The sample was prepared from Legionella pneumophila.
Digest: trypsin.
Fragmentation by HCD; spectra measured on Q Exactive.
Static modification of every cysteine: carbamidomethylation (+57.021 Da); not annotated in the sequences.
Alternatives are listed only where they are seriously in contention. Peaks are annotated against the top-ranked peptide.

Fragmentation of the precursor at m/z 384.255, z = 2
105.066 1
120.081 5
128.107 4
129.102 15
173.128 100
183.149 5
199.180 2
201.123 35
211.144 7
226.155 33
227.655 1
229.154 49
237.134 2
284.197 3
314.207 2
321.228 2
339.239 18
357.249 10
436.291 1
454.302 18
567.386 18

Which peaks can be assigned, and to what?
229.154 y_2, 357.249 y_3, 454.302 y_4, 227.655 y_4++, 567.386 y_5, 284.197 y_5++, 201.123 b_2, 314.207 b_3, 211.144 y_2-H2O, 339.239 y_3-H2O, 436.291 y_4-H2O, 173.128 a_2, 226.155 PK internal

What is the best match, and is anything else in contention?
SILPKPL 95%